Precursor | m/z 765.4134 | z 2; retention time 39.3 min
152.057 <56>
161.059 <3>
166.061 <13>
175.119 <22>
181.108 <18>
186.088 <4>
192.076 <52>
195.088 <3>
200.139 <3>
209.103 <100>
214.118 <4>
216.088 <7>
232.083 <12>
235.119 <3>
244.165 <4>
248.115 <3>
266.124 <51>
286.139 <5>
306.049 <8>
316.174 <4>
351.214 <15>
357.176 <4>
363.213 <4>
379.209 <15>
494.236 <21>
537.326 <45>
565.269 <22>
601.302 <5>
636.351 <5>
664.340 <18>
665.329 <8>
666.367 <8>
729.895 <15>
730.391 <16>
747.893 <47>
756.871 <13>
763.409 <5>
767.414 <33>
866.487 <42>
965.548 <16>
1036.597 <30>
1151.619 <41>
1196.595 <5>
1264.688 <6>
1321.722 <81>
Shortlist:
1. AHGIDAVVTEPHKR: 99%
PTMs: none; Molecular formula: C66H108N22O20; Bonds covered: 11 of 13; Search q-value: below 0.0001; Taxon: Ruegeria pomeroyi
Fragment ions:
y(1)	175.119
a(2)	181.108
internal HG	195.088
b(2)	209.103
internal PH	235.119
b(3)-18	248.115
b(3)	266.124
internal GID	286.139
a(4)	351.214
internal GIDA	357.176
internal PHK	363.213
b(4)	379.209
b(5)	494.236
y(4)	537.326
b(6)	565.269
b(7)	664.340
y(5)	666.367
y(13)(2+)	729.895
y(13)(2+) isotope	730.391
b(8)	763.409
y(6)	767.414
y(7)	866.487
y(8)	965.548
y(9)	1036.597
y(10)	1151.619
y(12)	1321.722

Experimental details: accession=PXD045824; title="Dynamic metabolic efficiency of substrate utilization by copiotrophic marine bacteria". The study covers Alteromonas macleodii and Ruegeria pomeroyi DSS-3. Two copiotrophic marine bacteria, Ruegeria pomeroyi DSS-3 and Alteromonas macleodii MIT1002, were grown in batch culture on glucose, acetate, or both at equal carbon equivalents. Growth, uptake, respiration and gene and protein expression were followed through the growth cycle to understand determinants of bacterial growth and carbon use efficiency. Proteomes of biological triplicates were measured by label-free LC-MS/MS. Conditions of this sample: strain: DSS-3; material: cells; medium: glucose + acetate. Proteins were cut into peptides with trypsin. Instrument of acquisition: Orbitrap Fusion.